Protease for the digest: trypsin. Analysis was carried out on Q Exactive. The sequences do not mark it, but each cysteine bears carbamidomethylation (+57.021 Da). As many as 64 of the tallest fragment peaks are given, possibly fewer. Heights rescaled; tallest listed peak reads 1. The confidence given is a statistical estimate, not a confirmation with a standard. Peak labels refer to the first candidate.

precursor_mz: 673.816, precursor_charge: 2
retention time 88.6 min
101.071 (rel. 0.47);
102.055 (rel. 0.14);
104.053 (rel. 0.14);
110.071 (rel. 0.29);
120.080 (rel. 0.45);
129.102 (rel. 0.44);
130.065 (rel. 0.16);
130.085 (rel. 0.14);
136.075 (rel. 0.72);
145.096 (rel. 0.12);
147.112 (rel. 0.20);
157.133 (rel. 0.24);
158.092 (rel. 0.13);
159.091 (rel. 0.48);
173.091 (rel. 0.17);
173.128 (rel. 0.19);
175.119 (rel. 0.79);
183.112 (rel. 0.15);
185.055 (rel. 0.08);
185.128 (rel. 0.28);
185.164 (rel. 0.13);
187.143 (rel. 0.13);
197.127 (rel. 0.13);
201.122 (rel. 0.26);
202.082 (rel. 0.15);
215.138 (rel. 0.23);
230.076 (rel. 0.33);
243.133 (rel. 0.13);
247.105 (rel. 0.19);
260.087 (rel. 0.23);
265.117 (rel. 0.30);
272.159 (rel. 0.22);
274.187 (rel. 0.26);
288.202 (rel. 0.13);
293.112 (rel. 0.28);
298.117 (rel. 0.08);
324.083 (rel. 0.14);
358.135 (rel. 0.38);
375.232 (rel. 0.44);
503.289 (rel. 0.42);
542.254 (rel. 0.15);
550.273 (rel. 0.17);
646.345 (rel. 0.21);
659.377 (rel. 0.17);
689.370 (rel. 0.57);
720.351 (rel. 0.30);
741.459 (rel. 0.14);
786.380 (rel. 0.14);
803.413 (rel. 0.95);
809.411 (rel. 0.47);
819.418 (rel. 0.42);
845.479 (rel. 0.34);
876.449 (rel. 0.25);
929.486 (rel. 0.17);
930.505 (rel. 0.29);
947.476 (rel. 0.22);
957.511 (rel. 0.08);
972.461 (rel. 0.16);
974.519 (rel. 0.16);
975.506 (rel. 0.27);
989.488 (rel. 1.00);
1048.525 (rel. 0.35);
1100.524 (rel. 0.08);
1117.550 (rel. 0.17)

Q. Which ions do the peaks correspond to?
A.
ion	m/z
y1 +R	175.119
y2 +I	288.202
y3 +S	375.232
y4 +Q	503.289
y5 +W	689.370
y6 +N	803.413
y7 +W	989.488
y8 +Q	1117.550
b2 +ND	230.076
b3 +Q	358.135
y1-NH3	158.092
y6-NH3	786.380
y7-NH3	972.461
y8-NH3	1100.524
y8-H2O++	550.273
a2	202.082
immonium Q	101.071
immonium W	159.091

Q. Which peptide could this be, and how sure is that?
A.
1) NDQWNWQSIR (confidence 99%)